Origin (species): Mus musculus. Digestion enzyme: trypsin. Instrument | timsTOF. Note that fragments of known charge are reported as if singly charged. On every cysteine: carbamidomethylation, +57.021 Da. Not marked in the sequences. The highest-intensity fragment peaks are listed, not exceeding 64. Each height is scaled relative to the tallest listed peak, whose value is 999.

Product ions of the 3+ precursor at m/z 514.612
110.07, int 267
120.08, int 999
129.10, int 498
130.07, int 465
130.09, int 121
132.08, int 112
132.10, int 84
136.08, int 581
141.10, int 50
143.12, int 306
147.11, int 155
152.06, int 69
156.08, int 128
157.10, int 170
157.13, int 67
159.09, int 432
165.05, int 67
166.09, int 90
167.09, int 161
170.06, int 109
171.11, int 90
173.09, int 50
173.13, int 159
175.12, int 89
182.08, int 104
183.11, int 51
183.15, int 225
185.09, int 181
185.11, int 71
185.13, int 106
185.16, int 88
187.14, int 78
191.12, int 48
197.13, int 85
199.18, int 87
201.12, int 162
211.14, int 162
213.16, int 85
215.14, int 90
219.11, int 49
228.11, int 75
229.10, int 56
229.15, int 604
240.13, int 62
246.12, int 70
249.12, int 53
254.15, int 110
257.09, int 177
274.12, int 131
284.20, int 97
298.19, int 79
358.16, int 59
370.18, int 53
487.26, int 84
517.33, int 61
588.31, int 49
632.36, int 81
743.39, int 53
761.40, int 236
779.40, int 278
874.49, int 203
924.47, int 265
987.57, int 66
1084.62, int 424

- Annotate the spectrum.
  147.11 y1
517.33 y4
632.36 y5
761.40 y6
874.49 y7
987.57 y8
1084.62 y9
274.12 b2
129.10 y1-H2O
130.09 y1-NH3
743.39 y6-H2O
246.12 a2
159.09 immonium W

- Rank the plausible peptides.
  1) WSPSPLIEDLKEK 99%

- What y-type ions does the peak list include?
  y1, y4, y5, y6, y7, y8 and y9.

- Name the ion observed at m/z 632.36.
  At m/z 632.36: y5, corresponding to the last 5 residues (DLKEK), charge 1+.